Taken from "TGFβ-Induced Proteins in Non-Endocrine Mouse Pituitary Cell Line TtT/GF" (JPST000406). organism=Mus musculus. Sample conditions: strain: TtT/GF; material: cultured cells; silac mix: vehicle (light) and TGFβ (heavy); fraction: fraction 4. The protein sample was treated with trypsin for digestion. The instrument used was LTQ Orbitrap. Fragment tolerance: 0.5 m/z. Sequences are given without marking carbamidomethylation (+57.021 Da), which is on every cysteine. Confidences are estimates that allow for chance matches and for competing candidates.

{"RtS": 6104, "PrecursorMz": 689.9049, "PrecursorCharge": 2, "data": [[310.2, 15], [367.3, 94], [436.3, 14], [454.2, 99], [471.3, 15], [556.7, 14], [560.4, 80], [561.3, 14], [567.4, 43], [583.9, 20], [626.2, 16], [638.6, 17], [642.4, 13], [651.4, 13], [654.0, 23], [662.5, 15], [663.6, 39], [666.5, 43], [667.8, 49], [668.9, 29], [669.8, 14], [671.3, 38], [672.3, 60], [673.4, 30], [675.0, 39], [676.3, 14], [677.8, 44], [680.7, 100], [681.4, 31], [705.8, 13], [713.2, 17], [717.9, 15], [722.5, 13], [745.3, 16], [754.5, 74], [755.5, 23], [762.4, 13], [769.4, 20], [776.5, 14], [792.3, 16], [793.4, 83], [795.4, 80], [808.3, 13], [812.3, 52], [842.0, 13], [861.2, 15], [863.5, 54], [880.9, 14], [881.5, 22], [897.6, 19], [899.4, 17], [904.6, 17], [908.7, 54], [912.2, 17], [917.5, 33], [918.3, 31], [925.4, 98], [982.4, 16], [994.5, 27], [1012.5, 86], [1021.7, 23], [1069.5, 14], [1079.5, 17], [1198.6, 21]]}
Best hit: LMLLLEVISGER(+6.02) (prob. 99%)
Modified residues: a heavy SILAC label on R12 | Molecular formula: C55[13C]6H109N15O18S | Calculated mass: 1377.7997 Da | Backbone bonds with an ion: 9 of 11 | Observed mass: 1377.795 Da
Peak identities: 310.2 y2, 367.3 y3, 436.3 y4-H2O, 454.2 y4, 471.3 b4, 567.4 y5, 666.5 y6, 680.7 precursor-H2O++, 713.2 b6, 795.4 y7, 908.7 y8, 925.4 b8, 994.5 b9-H2O, 1012.5 b9, 1021.7 y9, 1069.5 b10, 1198.6 b11